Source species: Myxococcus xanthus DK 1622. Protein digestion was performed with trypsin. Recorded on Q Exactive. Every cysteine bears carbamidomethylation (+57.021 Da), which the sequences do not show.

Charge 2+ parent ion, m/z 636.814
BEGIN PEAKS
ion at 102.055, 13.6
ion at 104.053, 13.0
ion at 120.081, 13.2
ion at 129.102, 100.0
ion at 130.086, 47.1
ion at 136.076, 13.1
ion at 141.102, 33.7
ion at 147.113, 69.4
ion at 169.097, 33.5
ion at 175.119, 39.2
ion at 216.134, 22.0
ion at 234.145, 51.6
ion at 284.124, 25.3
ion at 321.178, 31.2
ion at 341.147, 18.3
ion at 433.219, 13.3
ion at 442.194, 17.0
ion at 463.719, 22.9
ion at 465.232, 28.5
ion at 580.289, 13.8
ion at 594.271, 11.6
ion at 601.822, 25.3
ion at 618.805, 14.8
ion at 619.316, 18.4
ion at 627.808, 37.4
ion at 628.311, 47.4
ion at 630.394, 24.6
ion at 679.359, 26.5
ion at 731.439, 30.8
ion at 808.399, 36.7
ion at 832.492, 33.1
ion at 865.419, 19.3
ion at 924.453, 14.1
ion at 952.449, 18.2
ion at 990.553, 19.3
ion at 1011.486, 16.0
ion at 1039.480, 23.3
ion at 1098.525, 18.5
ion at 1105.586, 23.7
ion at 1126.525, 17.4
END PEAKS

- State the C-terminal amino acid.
  Lysine [K].

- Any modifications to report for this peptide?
  No, there is none to report.

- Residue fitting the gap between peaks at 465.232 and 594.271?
  It works out to 129.039, which fits glutamate (E) (residue mass 129.043).

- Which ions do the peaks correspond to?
  147.113: y1+ +K
234.145: y2+ +S
321.178: y3+ +S
465.232: y5+ +GS
594.271: y6+ +E
433.219: b3+ +RFE
580.289: b4+ +F
679.359: b5+ +V
808.399: b6+ +E
865.419: b7+ +G
952.449: b8+ +S
1039.480: b9+ +S
1126.525: b10+ +S
129.102: y1-H2O+
130.086: y1-NH3+
216.134: y2-H2O+
1098.525: y10-H2O+
924.453: a8+
1011.486: a9+
627.808: prec-H2O++
628.311: prec-NH3++
102.055: Imm-E
120.081: Imm-F

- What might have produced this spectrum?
  RFEFVEGSSSK
Certainty: confident, 99%
Not ruled out: none close

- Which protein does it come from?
  WGR domain protein (MXAN_5849, Q1D037), residues 3 to 13.